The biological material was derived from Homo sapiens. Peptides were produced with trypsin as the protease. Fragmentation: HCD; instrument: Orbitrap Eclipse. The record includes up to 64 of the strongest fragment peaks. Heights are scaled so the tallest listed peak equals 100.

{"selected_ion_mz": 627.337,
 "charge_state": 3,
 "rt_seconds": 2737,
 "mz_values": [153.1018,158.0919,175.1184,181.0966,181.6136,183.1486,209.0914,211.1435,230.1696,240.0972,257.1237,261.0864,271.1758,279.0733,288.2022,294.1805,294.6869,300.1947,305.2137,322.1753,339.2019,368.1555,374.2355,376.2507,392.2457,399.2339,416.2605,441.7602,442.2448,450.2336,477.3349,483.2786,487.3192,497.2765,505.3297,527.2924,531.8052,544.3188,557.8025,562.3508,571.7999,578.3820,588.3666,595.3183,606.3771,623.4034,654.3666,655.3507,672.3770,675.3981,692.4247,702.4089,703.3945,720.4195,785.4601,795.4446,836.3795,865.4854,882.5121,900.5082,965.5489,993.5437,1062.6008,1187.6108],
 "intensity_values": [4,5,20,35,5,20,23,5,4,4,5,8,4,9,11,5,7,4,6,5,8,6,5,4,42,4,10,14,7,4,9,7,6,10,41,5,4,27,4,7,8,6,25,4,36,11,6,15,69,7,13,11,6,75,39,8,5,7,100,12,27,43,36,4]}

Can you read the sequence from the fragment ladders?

The precursor m/z of 627.337 at charge 3+ translates to a neutral mass of 1878.989 Da.

Beginning at water plus a proton (19.018), read the y ions from the C-terminus:
y1 175.1184: +156.1006 = R
y2 288.2022: +113.0838 = L/I
y3 416.2605: +128.0583 = Q
y4 544.3188: +128.0583 = Q
y5 672.3770: +128.0582 = Q
y6 785.4601: +113.0831 = L/I
y7 882.5121: +97.0520 = P
Intact peptide (MH+) less the final y ion: 997.48 = a gap of unknown composition

With a proton (1.007) as the starting point, the b ladder from the N-terminus reads:
b1 392.2457: +391.2384 = S with the terminal +304.21
b2 505.3297: +113.0840 = L/I
b3 606.3771: +101.0474 = T
b4 720.4195: +114.0424 = N

Between the cleavages of b 720.4195 and y 882.5121, by the precursor mass: 278.07 = a gap that may be D + Y, or M + M(+15.99) (this step gives no order)

What the steps support is [TMTpro]-SLTN[278.07 Da]PLQQQLR; they leave the rest open. Read L as L or I.

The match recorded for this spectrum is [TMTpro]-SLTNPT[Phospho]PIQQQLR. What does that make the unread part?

- PT[Phospho]: calculated 278.067, observed 278.07
Peptide mass: 1878.989 Da (calculated).

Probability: 99%
Peak labels:
m/z 175.1184: y1
m/z 288.2022: y2
m/z 416.2605: y3
m/z 544.3188: y4
m/z 672.3770: y5
m/z 785.4601: y6
m/z 882.5121: y7
m/z 441.7602: y7 2+
m/z 392.2457: b1
m/z 505.3297: b2
m/z 606.3771: b3
m/z 720.4195: b4
m/z 158.0919: y1-NH3
m/z 271.1758: y2-NH3
m/z 399.2339: y3-NH3
m/z 527.2924: y4-NH3
m/z 655.3507: y5-NH3
m/z 865.4854: y7-NH3
m/z 965.5489: y8-H3PO4
m/z 483.2786: y8-H3PO4 2+
m/z 1062.6008: y9-H3PO4
m/z 531.8052: y9-H3PO4 2+
m/z 487.3192: b2-H2O
m/z 588.3666: b3-H2O
m/z 702.4089: b4-H2O
m/z 703.3945: b4-NH3
m/z 900.5082: b6-H3PO4
m/z 477.3349: a2
m/z 578.3820: a3
m/z 692.4247: a4
m/z 183.1486: int(PI-CO)
m/z 211.1435: int(PI)
m/z 257.1237: int(QQ)
m/z 279.0733: int(PT[Phospho])
m/z 339.2019: int(PIQ)
m/z 595.3183: int(PIQQQ)
m/z 305.2137: whole tag